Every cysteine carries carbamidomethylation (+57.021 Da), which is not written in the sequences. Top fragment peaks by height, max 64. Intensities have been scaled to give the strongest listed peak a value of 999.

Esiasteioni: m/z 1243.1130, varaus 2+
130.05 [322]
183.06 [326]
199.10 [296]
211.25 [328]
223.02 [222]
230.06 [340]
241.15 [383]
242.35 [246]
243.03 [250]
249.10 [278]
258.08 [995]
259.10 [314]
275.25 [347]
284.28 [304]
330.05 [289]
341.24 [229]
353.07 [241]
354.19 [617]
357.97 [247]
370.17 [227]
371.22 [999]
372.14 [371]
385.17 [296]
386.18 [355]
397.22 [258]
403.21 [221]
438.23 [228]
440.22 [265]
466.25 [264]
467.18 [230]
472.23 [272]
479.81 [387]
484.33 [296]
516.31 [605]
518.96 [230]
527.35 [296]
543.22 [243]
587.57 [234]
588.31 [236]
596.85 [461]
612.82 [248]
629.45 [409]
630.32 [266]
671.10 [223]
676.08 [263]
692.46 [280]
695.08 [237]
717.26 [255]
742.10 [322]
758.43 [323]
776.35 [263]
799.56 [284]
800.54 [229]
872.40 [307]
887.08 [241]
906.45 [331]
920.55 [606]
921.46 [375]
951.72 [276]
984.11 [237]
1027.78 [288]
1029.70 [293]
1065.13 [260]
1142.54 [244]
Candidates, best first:
* QELLEEEEEEAEEVGLLLQAGK - 99%
Formula: C106H173N25O43
Calculated monoisotopic mass: 2484.2119 Da
Share of listed intensity explained: 33%
Backbone bonds with an ion: 10 of 21
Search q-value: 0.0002
Protein match: Capping protein inhibiting regulator of actin dynamics (Cracd, A0ABK0LCY4)
Residues: 273-294
Species: Rattus norvegicus
Peak identities: a2+ at 230.06, b2-NH3+ at 241.15, b2+ at 258.08, y3+ at 275.25, b3-H2O+ at 353.07, b3-NH3+ at 354.19, b3+ at 371.22, y4-H2O+ at 385.17, y4+ at 403.21, b4-H2O+ at 466.25, b4+ at 484.33, y5+ at 516.31, y6+ at 629.45, y8+ at 799.56, y16++ at 872.40, y10+ at 1027.78

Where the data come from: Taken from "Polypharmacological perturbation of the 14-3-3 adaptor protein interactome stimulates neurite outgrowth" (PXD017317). Origin (species): Rattus norvegicus. Sample conditions: material: cortical neuron lysate; time: 7 days in vitro; extract: GST-14-3-3 epsilon pull-down. Protein cleavage by trypsin. Spectrometer: Orbitrap Fusion. Low-resolution MS/MS; allow 0.5 m/z on fragment masses.